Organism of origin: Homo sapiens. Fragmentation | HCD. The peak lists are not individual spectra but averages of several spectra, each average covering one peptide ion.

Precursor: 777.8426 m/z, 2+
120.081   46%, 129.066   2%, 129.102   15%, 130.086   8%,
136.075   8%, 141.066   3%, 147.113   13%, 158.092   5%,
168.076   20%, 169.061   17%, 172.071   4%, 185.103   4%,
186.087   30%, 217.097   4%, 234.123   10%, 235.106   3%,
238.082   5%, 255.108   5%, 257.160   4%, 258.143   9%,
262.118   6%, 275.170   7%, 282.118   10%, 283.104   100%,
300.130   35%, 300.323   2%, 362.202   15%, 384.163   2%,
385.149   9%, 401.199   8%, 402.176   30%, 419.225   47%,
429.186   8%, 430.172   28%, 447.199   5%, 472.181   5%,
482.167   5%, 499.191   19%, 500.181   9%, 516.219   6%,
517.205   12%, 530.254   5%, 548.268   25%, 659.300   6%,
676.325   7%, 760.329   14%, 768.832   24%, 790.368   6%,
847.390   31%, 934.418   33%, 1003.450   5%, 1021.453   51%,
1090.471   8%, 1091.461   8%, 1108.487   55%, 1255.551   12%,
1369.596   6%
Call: QGNFSSSGNQEGSQK
Confidence: 99%
Share of listed intensity explained: 85%; Backbone bonds with an ion: 13 of 14
Ion assignments:
120.081   46% (imm(F)), 129.066   2% (?), 129.102   15% (y1-H2O), 130.086   8% (y1-NH3),
136.075   8% (?), 141.066   3% (?), 147.113   13% (y1), 158.092   5% (a2),
168.076   20% (b2-H2O), 169.061   17% (b2-NH3), 172.071   4% (int GN), 185.103   4% (?),
186.087   30% (b2), 217.097   4% (int FS-H2O), 234.123   10% (int NF-CO), 235.106   3% (int FS),
238.082   5% (?), 255.108   5% (?), 257.160   4% (y2-H2O), 258.143   9% (y2-NH3),
262.118   6% (int NF), 275.170   7% (y2), 282.118   10% (b3-H2O), 283.104   100% (b3-NH3),
300.130   35% (b3), 300.323   2% (?), 362.202   15% (y3), 384.163   2% (?),
385.149   9% (?), 401.199   8% (?), 402.176   30% (?), 419.225   47% (y4),
429.186   8% (b4-H2O), 430.172   28% (b4-NH3), 447.199   5% (b4), 472.181   5% (?),
482.167   5% (?), 499.191   19% (?), 500.181   9% (?), 516.219   6% (b5-H2O),
517.205   12% (b5-NH3), 530.254   5% (y5-H2O), 548.268   25% (y5), 659.300   6% (y6-NH3),
676.325   7% (y6), 760.329   14% (?), 768.832   24% (prec-H2O++), 790.368   6% (y7),
847.390   31% (y8), 934.418   33% (y9), 1003.450   5% (y10-H2O), 1021.453   51% (y10),
1090.471   8% (y11-H2O), 1091.461   8% (y11-NH3), 1108.487   55% (y11), 1255.551   12% (y12),
1369.596   6% (y13)